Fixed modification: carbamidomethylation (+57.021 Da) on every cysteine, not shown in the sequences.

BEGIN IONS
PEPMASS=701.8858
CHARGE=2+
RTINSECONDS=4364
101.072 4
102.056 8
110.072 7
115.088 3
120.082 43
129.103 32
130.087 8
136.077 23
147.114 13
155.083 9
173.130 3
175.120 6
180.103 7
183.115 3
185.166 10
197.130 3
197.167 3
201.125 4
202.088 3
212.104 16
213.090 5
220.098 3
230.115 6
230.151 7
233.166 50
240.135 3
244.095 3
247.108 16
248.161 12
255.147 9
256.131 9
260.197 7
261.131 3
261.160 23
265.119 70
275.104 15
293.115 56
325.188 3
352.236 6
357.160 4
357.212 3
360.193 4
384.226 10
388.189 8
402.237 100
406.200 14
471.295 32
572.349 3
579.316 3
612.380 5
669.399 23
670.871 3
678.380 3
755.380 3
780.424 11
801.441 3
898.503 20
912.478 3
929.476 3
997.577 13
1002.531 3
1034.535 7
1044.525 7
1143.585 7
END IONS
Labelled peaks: {"147.11": "y1 +K", "248.16": "y2 +T", "402.24": "y4 +PG", "612.38": "y6 +PL", "669.40": "y7 +G", "898.50": "y9 +TQ", "997.58": "y10 +V", "293.12": "b2 +EY", "406.20": "b3 +I", "129.10": "y1-H2O", "130.09": "y1-NH3", "230.15": "y2-H2O", "384.23": "y4-H2O", "780.42": "y8-NH3", "275.10": "b2-H2O", "388.19": "b3-H2O", "102.06": "a1", "265.12": "a2", "155.08": "internal-GP", "173.13": "internal-VT-CO", "183.12": "internal-VT-H2O", "201.13": "internal-VT", "212.10": "internal-TQ-H2O", "230.12": "internal-TQ", "256.13": "internal-PGT", "101.07": "Imm-Q", "136.08": "Imm-Y"}
Best candidate: EYIVTQGPLPGTK
Estimated confidence: almost certain, 99%
PTMs: none; Monoisotopic mass: 1401.7504 Da; Error: +4.7 ppm; Protein: Receptor-type tyrosine-protein phosphatase beta (PTPRB, P23467); Taxon: Homo sapiens; Residues the ladder does not order: E1-Y2, T5-Q6, P8-L9, P10-G11

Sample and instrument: Sample from Homo sapiens. Conditions of this sample: strain: HUVEC (primary human umbilical vein endothelial cells); material: endothelial cells; treatment: interleukin 1-beta; extract: cytoplasmic fraction; method: Q Exactive, data-dependent acquisition, label-free. Protease for the digest: trypsin. Fragmentation mode: HCD.